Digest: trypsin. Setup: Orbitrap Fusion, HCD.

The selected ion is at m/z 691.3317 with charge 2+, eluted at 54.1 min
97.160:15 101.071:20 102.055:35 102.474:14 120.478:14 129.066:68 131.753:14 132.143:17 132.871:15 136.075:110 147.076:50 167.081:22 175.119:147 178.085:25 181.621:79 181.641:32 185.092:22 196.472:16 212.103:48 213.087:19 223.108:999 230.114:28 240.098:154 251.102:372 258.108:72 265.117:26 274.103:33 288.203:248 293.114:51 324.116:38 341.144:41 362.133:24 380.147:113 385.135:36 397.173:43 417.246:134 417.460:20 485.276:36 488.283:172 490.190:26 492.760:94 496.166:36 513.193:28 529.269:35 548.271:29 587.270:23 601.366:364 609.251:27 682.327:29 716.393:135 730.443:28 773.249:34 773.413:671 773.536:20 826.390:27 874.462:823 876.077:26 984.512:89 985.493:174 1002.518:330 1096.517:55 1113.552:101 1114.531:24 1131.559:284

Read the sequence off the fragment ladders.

With a charge of 2+, the precursor at m/z 691.3317 amounts to 1380.649 Da as a neutral molecule.

Here is the y series, read from the C-terminus and starting from water plus a proton (19.018):
y1 175.119: +156.101 = R
y2 288.203: +113.084 = L/I
y3 417.246: +129.043 = E
y4 488.283: +71.037 = A
y5 601.366: +113.083 = L/I
y6 716.393: +115.027 = D
y7 773.413: +57.020 = G
y8 874.462: +101.049 = T
y9 1002.518: +128.056 = Q
y10 1131.559: +129.041 = E
Beyond the last y ion, up to the whole peptide (MH+): 250.10 = maybe C + F, or S + Y; order not shown

b series, N-terminal residue first, counted from a proton (1.007):
b2 251.102: +250.095 = maybe C + F, or S + Y; order not shown
b3 380.147: +129.045 = E
b5 609.251: +229.104 = maybe Q + T; order not shown

Sequence with mass gaps: [gap 250.095]EQTGDLAELR. Read L as L or I.

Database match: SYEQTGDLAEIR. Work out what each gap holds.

SY weighs 250.095, for the gap of 250.095.
The whole peptide comes to 1380.652 Da, against 1380.649 measured.

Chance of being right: 99%
Explained peaks: 101.071 imm(Q); 102.055 imm(E); 136.075 imm(Y); 175.119 y(1); 212.103 internal QT-H2O; 223.108 a(2); 230.114 internal QT; 240.098 internal EQ-H2O; 251.102 b(2); 258.108 internal EQ; 265.117 internal YE-CO; 274.103 internal TGD; 288.203 y(2); 293.114 internal YE; 362.133 b(3)-H2O; 380.147 b(3); 417.246 y(3); 488.283 y(4); 490.190 b(4)-H2O; 492.760 y(9)-H2O++; 601.366 y(5); 609.251 b(5); 682.327 precursor-H2O++; 716.393 y(6); 773.413 y(7); 874.462 y(8); 984.512 y(9)-H2O; 985.493 y(9)-NH3; 1002.518 y(9); 1113.552 y(10)-H2O; 1114.531 y(10)-NH3; 1131.559 y(10)